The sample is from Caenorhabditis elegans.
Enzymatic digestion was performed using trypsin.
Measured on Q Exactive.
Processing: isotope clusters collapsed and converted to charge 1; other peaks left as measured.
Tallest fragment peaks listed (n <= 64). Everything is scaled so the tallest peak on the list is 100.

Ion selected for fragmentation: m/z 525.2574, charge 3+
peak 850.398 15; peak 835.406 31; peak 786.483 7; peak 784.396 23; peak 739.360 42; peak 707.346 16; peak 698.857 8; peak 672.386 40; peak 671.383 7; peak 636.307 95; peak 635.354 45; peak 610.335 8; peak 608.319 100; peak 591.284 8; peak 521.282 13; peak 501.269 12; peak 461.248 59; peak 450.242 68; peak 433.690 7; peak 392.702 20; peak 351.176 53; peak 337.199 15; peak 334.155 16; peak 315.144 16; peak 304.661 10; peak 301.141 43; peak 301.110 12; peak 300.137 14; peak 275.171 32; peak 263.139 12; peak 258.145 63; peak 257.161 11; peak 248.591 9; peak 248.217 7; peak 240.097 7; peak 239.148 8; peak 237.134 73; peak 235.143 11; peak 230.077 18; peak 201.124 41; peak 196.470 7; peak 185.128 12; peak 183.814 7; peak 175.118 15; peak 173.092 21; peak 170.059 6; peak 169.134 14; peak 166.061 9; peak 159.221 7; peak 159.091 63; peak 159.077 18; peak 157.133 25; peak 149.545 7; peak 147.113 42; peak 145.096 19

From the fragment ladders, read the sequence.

Neutral mass 1572.750 Da (precursor m/z 525.2574, 3+).

y series read C-terminus first; origin at water plus a proton (19.018):
y1 147.113: +128.095 = K
y2 275.171: +128.058 = Q
y3 461.248: +186.077 = W
y4 608.319: +147.071 = F
y5 739.360: +131.041 = M
Gap from the last y ion to MH+: 834.40 = residues left unassigned

Take a proton (1.007) as the start and read the b series from the N-terminus:
b2 237.134: +236.127 = a gap that fits H + V (order open)
b3 351.176: +114.042 = N
b4 450.242: +99.066 = V
b5 521.282: +71.040 = A
b6 636.307: +115.025 = D
b7 707.346: +71.039 = A
b8 835.406: +128.060 = Q

Reading, N- to C-terminus: [236.127 Da]NVADAQMFWQK (unresolved stretches are given as masses).

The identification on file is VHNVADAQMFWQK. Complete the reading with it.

VH weighs 236.127, for the gap of 236.127.
Total: 1572.751 Da calculated, 1572.750 Da from the precursor.

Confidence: confident, 99%
Fragment annotation:
mz,ion
147.11,y1
159.09,imm. W
237.13,b2
257.16,y2-18
258.15,y2-17
275.17,y2
304.66,y4(2+)
315.14,int(WQ)
334.16,b3-17
351.18,b3
450.24,b4
461.25,y3
521.28,b5
591.28,y4-17
608.32,y4
636.31,b6
707.35,b7
739.36,y5
835.41,b8
850.40,y6-17